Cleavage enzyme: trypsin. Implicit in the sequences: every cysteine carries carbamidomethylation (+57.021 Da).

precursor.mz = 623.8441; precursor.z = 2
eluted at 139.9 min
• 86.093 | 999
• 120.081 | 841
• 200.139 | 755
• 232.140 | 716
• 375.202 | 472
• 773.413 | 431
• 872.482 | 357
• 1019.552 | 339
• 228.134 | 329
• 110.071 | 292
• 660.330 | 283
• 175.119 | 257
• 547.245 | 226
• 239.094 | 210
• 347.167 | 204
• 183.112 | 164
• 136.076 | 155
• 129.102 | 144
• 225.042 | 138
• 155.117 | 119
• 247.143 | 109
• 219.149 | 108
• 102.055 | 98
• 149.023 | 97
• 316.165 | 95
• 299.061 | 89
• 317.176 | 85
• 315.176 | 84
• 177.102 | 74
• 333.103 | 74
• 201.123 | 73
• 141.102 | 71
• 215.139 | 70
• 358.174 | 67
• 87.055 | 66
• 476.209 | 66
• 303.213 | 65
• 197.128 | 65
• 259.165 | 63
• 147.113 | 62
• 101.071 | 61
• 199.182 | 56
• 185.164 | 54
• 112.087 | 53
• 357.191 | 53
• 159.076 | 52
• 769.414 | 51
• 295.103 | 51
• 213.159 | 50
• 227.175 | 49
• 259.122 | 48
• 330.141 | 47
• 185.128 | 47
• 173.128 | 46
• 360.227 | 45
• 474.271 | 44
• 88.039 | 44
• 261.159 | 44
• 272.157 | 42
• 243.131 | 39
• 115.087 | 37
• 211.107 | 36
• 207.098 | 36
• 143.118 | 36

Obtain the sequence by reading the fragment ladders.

A neutral mass of 1245.674 Da follows from the precursor at m/z 623.8441 with charge 2+.

y ladder from the C-terminus, baseline water + proton = 19.018:
y1 175.119: +156.101 = R
y2 232.140: +57.021 = G
y3 347.167: +115.027 = perhaps D
y4 476.209: +129.042 = E
y5 547.245: +71.036 = A
y6 660.330: +113.085 = L/I
y7 773.413: +113.083 = L/I
y8 872.482: +99.069 = V
y9 1019.552: +147.070 = F
Gap from the last y ion to MH+: 227.13 = maybe A + R, or L/I + N, or Q + V; order not shown

b ladder as read from the N-terminus, with a proton (1.007) as the base:
b2 228.134: +227.127 = maybe A + R, or L/I + N, or Q + V; order not shown
b3 375.202: +147.068 = F
b4 474.271: +99.069 = V

Sequence with mass gaps: [227.127 Da]FVLLAE[115.027 Da]GR. Leu and Ile weigh the same, so both are written L.

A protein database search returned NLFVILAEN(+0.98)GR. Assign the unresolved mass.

Gap 227.127 -> NL (227.127)
Gap 115.027 -> N(+0.98) (115.027)
Its calculated mass is 1245.672 Da, and the precursor gives 1245.674.

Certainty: very high, 99%
Peaks accounted for: 120.08: imm F | 200.14: a2+ | 232.14: y2+ | 375.20: b3+ | 773.41: y7+ | 872.48: y8+ | 1019.55: y9+ | 228.13: b2+ | 660.33: y6+ | 175.12: y1+ | 547.25: y5+ | 347.17: y3+ | 247.14: internal FV | 219.15: internal FV-CO | 102.06: imm E | 358.17: b3-NH3+ | 87.06: a1+ | 476.21: y4+ | 199.18: internal IL-CO | 185.16: internal VI-CO | 112.09: imm R-NH3 | 357.19: b3-H2O+ | 213.16: internal VI | 227.18: internal IL | 330.14: y3-NH3+ | 185.13: internal LA | 360.23: internal LFV | 474.27: b4+ | 261.16: internal LF | 211.11: b2-NH3+